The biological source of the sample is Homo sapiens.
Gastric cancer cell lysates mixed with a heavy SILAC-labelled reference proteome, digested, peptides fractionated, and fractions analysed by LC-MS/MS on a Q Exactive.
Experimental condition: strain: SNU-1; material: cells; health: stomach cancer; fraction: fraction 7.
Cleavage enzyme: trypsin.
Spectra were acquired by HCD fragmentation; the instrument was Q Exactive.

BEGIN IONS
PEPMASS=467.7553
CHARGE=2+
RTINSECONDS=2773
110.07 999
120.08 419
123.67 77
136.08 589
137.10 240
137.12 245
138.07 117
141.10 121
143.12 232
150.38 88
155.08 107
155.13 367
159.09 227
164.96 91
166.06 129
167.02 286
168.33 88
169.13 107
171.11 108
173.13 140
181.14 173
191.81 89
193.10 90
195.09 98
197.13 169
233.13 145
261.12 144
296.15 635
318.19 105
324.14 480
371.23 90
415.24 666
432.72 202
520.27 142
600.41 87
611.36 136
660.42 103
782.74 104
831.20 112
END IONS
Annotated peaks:
| m/z | ion |
|---|---|
| 110.07 | Imm-H |
| 415.24 | y3 |
| 296.15 | a2 |
| 136.08 | Imm-Y |
| 324.14 | b2 |
| 155.13 | y1 |
| 137.12 | y1-18 |
| 159.09 | Imm-W |
| 197.13 | internal PV |
| 233.13 | internal PY-28 |
| 261.12 | internal PY |
| 520.27 | b4 |
| 611.36 | y5 |
| 169.13 | internal PV-28 |
| 318.19 | y2 |
Suggested sequence: HWPVPYK(+8), probability 95%
Modifications: a heavy SILAC label on K7
Formula: C41[13C]6H63N9[15N]2O9
Error: +0.9 ppm
Bonds covered: 4 of 6
Species: Homo sapiens
Precursor neutral mass: 933.496 Da
Stretches of unproven order: H1-W2, P3-V4